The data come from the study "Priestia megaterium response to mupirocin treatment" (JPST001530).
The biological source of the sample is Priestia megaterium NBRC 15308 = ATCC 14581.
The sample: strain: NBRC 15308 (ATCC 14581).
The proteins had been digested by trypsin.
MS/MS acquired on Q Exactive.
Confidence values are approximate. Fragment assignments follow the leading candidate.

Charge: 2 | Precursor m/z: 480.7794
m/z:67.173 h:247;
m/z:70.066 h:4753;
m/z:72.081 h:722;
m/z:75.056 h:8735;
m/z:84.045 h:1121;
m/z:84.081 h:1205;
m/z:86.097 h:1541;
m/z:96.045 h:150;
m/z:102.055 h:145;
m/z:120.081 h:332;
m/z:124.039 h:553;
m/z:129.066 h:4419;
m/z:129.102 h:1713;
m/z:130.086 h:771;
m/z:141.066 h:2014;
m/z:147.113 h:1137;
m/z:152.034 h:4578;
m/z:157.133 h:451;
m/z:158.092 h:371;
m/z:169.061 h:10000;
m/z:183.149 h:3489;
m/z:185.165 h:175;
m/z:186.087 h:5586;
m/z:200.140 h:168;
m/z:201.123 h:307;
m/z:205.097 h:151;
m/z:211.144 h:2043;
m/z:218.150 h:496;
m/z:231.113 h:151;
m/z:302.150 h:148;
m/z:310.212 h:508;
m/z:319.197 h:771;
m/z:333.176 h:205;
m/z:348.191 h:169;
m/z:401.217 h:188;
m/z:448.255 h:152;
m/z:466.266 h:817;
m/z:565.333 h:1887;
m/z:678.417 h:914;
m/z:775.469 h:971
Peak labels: y1 (147.113), y2 (218.150), y3 (319.197), y4 (466.266), y5 (565.333), y6 (678.417), y7 (775.469), b2 (186.087), y1-18 (129.102), y1-17 (130.086), y2-18 (200.140), y2-17 (201.123), y4-18 (448.255), b2-17 (169.061), a2 (158.092), int(PL-28) (183.149), int(PL) (211.144), int(PLV) (310.212), int(VFT) (348.191), imm. P (70.066), imm. V (72.081), imm. Q-17 (84.045), imm. K-17 (84.081), imm. L/I (86.097), imm. F (120.081)
Shortlist:
1. GQPLVFTAK 0.99
Chemical formula: C45H73N11O12; Explained intensity: 65%; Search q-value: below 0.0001; Protein's organism: Priestia megaterium; Precursor neutral mass: 959.544 Da; Residues the ladder does not order: G1-Q2